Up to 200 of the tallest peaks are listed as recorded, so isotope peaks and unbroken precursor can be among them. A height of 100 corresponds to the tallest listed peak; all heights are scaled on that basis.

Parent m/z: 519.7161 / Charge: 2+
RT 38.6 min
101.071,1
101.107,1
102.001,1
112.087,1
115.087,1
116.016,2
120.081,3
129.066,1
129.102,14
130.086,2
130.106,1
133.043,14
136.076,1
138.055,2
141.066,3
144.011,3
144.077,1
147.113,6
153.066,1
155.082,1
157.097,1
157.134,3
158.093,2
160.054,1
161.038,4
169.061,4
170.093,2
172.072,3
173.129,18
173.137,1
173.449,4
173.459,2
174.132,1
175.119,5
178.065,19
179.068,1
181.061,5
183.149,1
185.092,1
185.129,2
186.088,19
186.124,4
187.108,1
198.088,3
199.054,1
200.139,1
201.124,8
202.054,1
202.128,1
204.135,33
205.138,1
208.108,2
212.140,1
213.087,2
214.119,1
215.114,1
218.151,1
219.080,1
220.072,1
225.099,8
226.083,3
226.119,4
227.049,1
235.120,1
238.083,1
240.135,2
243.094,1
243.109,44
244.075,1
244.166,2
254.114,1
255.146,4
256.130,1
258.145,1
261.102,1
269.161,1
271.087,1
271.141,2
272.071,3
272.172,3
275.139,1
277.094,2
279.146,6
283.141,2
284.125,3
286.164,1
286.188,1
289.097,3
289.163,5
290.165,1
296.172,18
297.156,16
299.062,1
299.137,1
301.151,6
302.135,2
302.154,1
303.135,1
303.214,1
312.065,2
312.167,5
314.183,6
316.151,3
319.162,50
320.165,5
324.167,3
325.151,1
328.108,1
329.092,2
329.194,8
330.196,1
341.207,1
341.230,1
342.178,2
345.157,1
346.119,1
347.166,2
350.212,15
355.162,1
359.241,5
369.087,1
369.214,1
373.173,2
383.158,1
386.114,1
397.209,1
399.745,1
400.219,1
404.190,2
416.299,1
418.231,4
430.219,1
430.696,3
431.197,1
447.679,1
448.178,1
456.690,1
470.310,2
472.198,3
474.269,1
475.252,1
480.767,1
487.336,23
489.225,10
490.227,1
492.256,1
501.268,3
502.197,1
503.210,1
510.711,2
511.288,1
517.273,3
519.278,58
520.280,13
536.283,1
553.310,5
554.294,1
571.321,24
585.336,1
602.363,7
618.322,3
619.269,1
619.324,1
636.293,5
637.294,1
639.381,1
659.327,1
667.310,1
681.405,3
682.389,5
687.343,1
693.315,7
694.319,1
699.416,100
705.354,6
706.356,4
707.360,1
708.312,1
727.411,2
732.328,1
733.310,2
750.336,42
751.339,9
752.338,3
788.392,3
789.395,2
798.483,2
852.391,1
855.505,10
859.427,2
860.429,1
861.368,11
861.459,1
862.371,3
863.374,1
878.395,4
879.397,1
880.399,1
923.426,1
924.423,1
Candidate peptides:
* C(cam)QGGFC(cam)GPR	99%
Chemical formula: C41H63N15O13S2; Monoisotopic mass: 1037.4171 Da; Precursor error: +0.5 ppm; Matched intensity: 18%; Bond coverage: 8 of 8; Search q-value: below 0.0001; Protein: FAD dependent oxidoreductase (glpO, D5RC44); Residues: 459-467; Taxon: Fusobacterium nucleatum; Measured neutral mass: 1037.418 Da; Order not shown by the fragments: none
Annotated peaks: 175.119 -> y1, 272.172 -> y2, 329.194 -> y3, 489.225 -> y4, 636.293 -> y5, 693.315 -> y6, 750.336 -> y7, 878.395 -> y8, 289.097 -> b2, 346.119 -> b3, 158.093 -> y1-NH3, 255.146 -> y2-NH3, 312.167 -> y3-NH3, 472.198 -> y4-NH3, 619.269 -> y5-NH3, 733.310 -> y7-NH3, 861.368 -> y8-NH3, 271.087 -> b2-H2O, 272.071 -> b2-NH3, 328.108 -> b3-H2O, 329.092 -> b3-NH3, 386.114 -> b4-NH3, 133.043 -> a1, 261.102 -> a2, 510.711 -> precursor-H2O^2+, 101.071 -> immonium Q, 112.087 -> immonium R-NH3, 120.081 -> immonium F, 330.196 -> y3 isotope, 490.227 -> y4 isotope, 637.294 -> y5 isotope, 694.319 -> y6 isotope, 751.339 -> y7 isotope, 752.338 -> y7 2nd isotope, 862.371 -> y8-NH3 isotope, 863.374 -> y8-NH3 2nd isotope, 879.397 -> y8 isotope, 880.399 -> y8 2nd isotope

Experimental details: Sample organism: Fusobacterium nucleatum subsp. nucleatum ATCC 23726. Sample conditions: strain: ATCC 23726; material: cells; genome: NZ_CP028109.1. Enzymatic digestion was performed using trypsin. Spectra were acquired by HCD fragmentation; the instrument was Orbitrap Fusion.